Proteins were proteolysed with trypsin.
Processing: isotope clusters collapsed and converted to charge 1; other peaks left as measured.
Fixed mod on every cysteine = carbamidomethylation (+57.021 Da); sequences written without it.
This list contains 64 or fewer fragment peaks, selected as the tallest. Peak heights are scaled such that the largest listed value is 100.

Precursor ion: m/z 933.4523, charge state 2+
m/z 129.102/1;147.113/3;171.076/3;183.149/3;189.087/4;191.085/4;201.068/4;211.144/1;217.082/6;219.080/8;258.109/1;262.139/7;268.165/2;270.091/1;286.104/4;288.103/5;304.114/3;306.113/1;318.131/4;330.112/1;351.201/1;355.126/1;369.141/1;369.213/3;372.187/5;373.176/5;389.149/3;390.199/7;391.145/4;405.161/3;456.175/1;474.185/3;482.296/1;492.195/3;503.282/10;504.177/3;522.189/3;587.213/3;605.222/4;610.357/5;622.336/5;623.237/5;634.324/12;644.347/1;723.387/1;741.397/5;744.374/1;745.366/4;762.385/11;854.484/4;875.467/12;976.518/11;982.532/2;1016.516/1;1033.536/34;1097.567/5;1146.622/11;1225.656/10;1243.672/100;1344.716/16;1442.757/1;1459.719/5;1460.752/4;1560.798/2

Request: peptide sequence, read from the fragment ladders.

The precursor m/z of 933.4523 at charge 2+ translates to a neutral mass of 1864.890 Da.

The y ions, taken from the C-terminus, build up from water plus a proton (19.018):
y1 147.113: +128.095 = K
y2 262.139: +115.026 = D
y3 390.199: +128.060 = Q
y4 503.282: +113.083 = L/I
y5 634.324: +131.042 = M
y6 762.385: +128.061 = Q
y7 875.467: +113.082 = L/I
y8 976.518: +101.051 = T
y9 1033.536: +57.018 = G
y10 1146.622: +113.086 = L/I
y11 1243.672: +97.050 = P
y12 1344.716: +101.044 = T
y14 1560.798: +216.082 = a mass that would fit D + T, or E + S
Intact peptide (MH+) less the final y ion: 305.10 = a gap of unknown composition

b series | from N-terminus | start H+ (1.007):
b2 219.080: +218.073 = a mass that would fit A + M(+15.99), or M + S
b3 306.113: +87.033 = S
b5 522.189: +216.076 = a mass that would fit D + T, or E + S
b6 623.237: +101.048 = T

These singly charged ions give only part of the sequence: <218.073>S<216.076>TPLGTLQMLQDK. L stands for leucine or isoleucine, which have the same mass.

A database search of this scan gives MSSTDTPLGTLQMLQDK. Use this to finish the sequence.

MS weighs 218.073, for the gap of 218.073.
TD weighs 216.075, for the gap of 216.076.
Whole peptide: calculated 1864.891 Da, measured 1864.890.

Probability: 0.99
Peak assignments: 129.102 y1-H2O, 147.113 y1, 171.076 internal ST-H2O, 183.149 internal PL-CO, 189.087 internal ST, 191.085 a2, 201.068 b2-H2O, 211.144 internal PL, 217.082 internal TD, 219.080 b2, 262.139 y2, 268.165 internal PLG, 286.104 internal STD-H2O, 288.103 b3-H2O, 304.114 internal STD, 306.113 b3, 318.131 internal TDT, 369.213 internal TPLG, 372.187 y3-H2O, 373.176 y3-NH3, 389.149 b4-H2O, 390.199 y3, 391.145 internal SSTD, 405.161 internal STDT, 482.296 internal PLGTL, 503.282 y4, 504.177 b5-H2O, 522.189 b5, 605.222 b6-H2O, 610.357 internal PLGTLQ, 622.336 y11^2+, 623.237 b6, 634.324 y5, 744.374 y6-H2O, 745.366 y6-NH3, 762.385 y6, 875.467 y7, 976.518 y8, 1016.516 y9-NH3, 1033.536 y9, 1146.622 y10, 1225.656 y11-H2O, 1243.672 y11, 1344.716 y12, 1560.798 y14